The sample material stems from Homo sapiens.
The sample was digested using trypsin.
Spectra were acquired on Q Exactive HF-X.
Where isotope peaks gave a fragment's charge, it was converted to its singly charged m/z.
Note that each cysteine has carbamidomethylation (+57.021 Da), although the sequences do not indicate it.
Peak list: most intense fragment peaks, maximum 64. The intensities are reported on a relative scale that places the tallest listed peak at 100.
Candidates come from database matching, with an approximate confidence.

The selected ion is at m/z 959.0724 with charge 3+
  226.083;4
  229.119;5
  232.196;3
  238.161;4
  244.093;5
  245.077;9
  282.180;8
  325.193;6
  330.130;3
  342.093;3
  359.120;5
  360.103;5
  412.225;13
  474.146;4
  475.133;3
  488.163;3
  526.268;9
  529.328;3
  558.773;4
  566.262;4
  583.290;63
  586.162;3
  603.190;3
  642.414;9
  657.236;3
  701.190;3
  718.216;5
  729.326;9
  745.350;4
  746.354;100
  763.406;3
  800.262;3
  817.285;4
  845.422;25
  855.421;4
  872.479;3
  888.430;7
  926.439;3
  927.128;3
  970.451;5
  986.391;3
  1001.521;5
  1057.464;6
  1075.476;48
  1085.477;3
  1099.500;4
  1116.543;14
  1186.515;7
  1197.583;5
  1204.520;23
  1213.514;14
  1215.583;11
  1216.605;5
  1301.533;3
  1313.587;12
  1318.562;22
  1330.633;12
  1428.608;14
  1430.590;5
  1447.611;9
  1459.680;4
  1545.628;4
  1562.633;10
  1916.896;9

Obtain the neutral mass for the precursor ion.
2874.195 Da, found by subtracting 1.00728 from the m/z and multiplying the difference by 3.

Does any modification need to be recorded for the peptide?
Reportable modification: yes; a SILAC label on K4, phosphorylation on S5 and a heavy SILAC label on R25.

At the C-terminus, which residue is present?
Arginine, written R.

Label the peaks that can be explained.
226.083 is EN-H2O internal | 229.119 is b2 | 232.196 is VK[Label:2H(4)] internal | 238.161 is y2 | 244.093 is EN internal | 245.077 is DE internal | 325.193 is y3 | 330.130 is DVD internal | 342.093 is DDE-H2O internal | 359.120 is DEN internal | 360.103 is DDE internal | 412.225 is y4 | 474.146 is NEDD internal | 475.133 is DDED internal | 488.163 is DENE internal | 526.268 is y5 | 529.328 is b5-H3PO4 | 558.773 is b10-H3PO4^2 | 566.262 is y6-NH3 | 583.290 is y6 | 642.414 is b6-H3PO4 | 729.326 is y7-NH3 | 746.354 is y7 | 845.422 is y8 | 855.421 is b7 | 970.451 is b8 | 1057.464 is y10-H2O | 1075.476 is y10 | 1116.543 is b10-H3PO4 | 1186.515 is y11-H2O | 1204.520 is y11 | 1301.533 is y12-NH3 | 1313.587 is b11 | 1318.562 is y12 | 1330.633 is b12-H3PO4 | 1428.608 is b12 | 1430.590 is y13-NH3 | 1447.611 is y13 | 1459.680 is b13-H3PO4 | 1562.633 is y14

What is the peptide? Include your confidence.
LDVK[Label:2H(4)]S[Phospho]IDDEDVDENEDDVYGNSSGR[Label:13C(6)]
Chance of being right: 99%
Also possible: none in contention

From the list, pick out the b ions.
b2, b7, b8, b11 and b12.

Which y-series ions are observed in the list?
y2, y3, y4, y5, y6, y7, y8, y10, y11, y12, y13 and y14.

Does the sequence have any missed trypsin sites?
Missed sites: 0.